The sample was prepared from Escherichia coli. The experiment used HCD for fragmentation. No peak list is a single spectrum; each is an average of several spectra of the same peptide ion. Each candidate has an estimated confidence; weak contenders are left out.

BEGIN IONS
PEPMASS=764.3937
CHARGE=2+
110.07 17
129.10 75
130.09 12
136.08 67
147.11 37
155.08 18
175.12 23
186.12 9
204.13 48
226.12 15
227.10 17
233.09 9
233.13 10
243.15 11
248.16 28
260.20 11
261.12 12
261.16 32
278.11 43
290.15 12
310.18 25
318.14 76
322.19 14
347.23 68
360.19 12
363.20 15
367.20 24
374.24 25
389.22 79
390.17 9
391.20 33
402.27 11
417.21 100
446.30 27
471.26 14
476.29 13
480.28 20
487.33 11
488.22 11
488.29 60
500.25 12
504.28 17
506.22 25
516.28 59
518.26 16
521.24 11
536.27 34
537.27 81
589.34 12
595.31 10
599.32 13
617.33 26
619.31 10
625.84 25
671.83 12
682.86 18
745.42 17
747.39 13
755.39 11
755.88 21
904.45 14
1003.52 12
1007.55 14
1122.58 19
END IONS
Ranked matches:
  YNKDGNKLDLYGK | near certain
Monoisotopic mass: 1526.7729 Da; Share of listed intensity explained: 31%; Order not fixed by the main ion series: G5-L8
Identified fragments: 147.11: y1 +K, 204.13: y2 +G, 367.20: y3 +Y, 480.28: y4 +L, 595.31: y5 +D, 1007.55: y9, 504.28: y9²⁺, 1122.58: y10 +D, 625.84: y11²⁺ +K, 682.86: y12²⁺ +N, 278.11: b2 +YN, 521.24: b4 +KD, 129.10: y1-H2O, 130.09: y1-NH3, 186.12: y2-H2O, 617.33: y11-NH3²⁺, 755.39: prec-H2O²⁺, 755.88: prec-NH3²⁺, 471.26: internal NKLD, 136.08: imm. Y